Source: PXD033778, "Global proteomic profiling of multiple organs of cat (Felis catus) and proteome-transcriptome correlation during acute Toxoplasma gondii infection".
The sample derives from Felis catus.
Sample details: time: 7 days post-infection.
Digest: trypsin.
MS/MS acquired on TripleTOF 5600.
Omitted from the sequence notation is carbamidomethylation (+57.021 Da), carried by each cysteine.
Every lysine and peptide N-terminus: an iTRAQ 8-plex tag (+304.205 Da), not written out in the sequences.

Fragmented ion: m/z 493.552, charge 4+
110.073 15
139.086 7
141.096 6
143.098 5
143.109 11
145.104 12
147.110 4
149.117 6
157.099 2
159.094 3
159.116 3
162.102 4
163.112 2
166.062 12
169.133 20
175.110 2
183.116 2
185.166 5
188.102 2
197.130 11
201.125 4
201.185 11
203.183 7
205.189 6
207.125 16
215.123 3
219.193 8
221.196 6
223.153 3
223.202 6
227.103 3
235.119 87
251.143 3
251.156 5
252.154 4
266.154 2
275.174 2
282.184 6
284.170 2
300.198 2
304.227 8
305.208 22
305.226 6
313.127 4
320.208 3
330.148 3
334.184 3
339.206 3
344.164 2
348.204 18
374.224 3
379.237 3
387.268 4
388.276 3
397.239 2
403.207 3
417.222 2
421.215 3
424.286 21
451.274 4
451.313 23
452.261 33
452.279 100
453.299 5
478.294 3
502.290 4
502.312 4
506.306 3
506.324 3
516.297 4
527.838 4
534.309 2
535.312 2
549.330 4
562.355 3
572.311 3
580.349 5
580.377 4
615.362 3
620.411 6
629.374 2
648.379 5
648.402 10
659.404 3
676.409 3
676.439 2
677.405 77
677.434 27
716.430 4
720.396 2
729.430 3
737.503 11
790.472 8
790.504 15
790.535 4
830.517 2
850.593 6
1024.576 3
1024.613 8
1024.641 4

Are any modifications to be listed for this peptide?
None to report.

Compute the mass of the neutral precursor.
In daltons, 1970.179, from (m/z − 1.00728) × 4.

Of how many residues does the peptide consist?
12 residues long.

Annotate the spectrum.
451.313: y_1
580.349: y_2
677.405: y_3
339.206: y_3^2+
790.504: y_4
1024.613: y_6
452.279: b_1
549.330: b_2
648.402: b_3
562.355: y_2-18
659.404: y_3-18
830.517: b_5-18
424.286: a_1
620.411: a_3
334.184: internal VPH
421.215: internal SVPH
110.073: imm(H)

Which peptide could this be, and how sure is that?
FPVISVPHLPEK [0.99]

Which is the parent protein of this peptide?
Sorting nexin 18 (SNX18, A0ABI7XP75), residues 509 to 520.